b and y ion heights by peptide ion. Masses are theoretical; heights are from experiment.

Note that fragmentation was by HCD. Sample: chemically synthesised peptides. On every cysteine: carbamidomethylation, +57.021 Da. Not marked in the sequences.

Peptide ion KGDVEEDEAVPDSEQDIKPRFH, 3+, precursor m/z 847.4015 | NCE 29
156.077 35 y1
301.151 6 b3
399.243 15 y6 2+
400.219 3 b4
520.785 9 y8 2+
529.262 3 b5
556.299 47 y4
628.823 24 y10 2+
658.304 6 b6
684.394 18 y5
686.336 3 y11 2+
734.863 100 y12 2+
773.331 12 b7
784.397 9 y13 2+
797.478 12 y6
902.374 15 b8
912.505 12 y7
973.411 35 b9
1040.564 6 y8
1070.993 6 y18 2+
1072.479 59 b10
1371.665 6 y11
1468.718 9 y12

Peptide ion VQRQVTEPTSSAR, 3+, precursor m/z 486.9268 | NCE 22
228.134 3 b2
256.651 2 b4 2+
306.185 7 b5 2+
309.664 100 y6 2+
333.188 3 y3
356.709 14 b6 2+
374.185 2 y7 2+
420.220 11 y4
421.230 37 b7 2+
424.709 1 y8 2+
469.756 4 b8 2+
512.294 4 b4
520.280 3 b9 2+
521.268 10 y5
607.312 2 b11 2+
611.362 8 b5
616.323 8 y11 2+
618.321 70 y6
680.352 5 y12 2+
712.410 7 b6
747.363 9 y7
841.453 30 b7
848.411 4 y8

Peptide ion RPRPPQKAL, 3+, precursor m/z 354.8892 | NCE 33
132.102 52 y1
203.139 12 y2
205.635 9 b3 2+
254.161 35 b2
302.688 11 b5 2+
331.234 7 y3
366.717 40 b6 2+
410.262 10 b3
430.764 100 b7 2+
466.283 26 b8 2+
556.345 7 y5
653.398 7 y6

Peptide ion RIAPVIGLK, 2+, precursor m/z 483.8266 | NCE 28
147.113 59 y1
219.645 2 b4 2+
260.197 17 y2
270.192 3 b2
317.218 38 y3
325.721 9 b6 2+
341.230 6 b3
354.232 17 b7 2+
430.302 14 y4
438.282 2 b4
537.351 47 b5
650.435 40 b6
707.456 100 b7
810.545 6 y8
820.540 68 b8

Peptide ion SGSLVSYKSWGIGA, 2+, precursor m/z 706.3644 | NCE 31
145.061 12 b2
147.076 53 y2
232.093 72 b3
260.160 13 y3
317.182 45 y4
345.177 51 b4
444.245 22 b5
503.261 10 y5
590.293 10 y6
694.341 7 b7
718.388 27 y7
881.452 26 y8
968.484 100 y9
1067.552 38 y10
1152.568 33 b11

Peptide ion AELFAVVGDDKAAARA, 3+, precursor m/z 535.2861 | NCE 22
201.087 48 b2
314.171 20 b3
351.698 2 y7 2+
409.212 1 y8 2+
437.723 10 y9 2+
459.267 2 y5
461.239 5 b4
487.257 18 y10 2+
532.277 3 b5
536.791 24 y11 2+
572.309 63 y12 2+
631.345 2 b6
645.844 86 y13 2+
702.389 100 y7
757.902 2 b15 2+
766.907 4 y15 2+
874.438 2 y9
973.506 1 y10

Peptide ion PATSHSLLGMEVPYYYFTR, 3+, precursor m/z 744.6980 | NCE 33
169.097 10 b2
175.119 14 y1
276.167 1 y2
291.138 5 b6 2+
347.680 2 b7 2+
404.222 4 b8 2+
423.235 8 y3
432.732 15 b9 2+
494.236 2 b5
498.253 6 b10 2+
505.243 26 y7 2+
554.777 2 y8 2+
562.774 12 b11 2+
581.268 6 b6
586.298 17 y4
694.352 8 b7
749.362 27 y5
807.436 14 b8
864.457 21 b9
912.425 25 y6
995.498 16 b10
1009.478 100 y7
1108.546 6 y8
1124.541 21 b11
1223.609 6 b12

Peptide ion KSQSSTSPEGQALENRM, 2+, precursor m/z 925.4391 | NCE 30
216.134 6 b2
306.159 6 y2
344.193 12 b3
420.202 37 y3
431.225 9 b4
518.257 6 b5
549.245 18 y4
572.774 4 y10 2+
616.290 4 y11 2+
619.305 11 b6
662.329 15 y5
706.337 28 b7
733.366 19 y6
817.876 5 y15 2+
850.914 13 b16 2+
861.392 21 y16 2+
918.446 34 y8
932.432 14 b9
1047.489 8 y9
1117.512 5 b11
1144.542 100 y10
1231.574 36 y11
1332.621 17 y12
1419.653 14 y13
1506.685 11 y14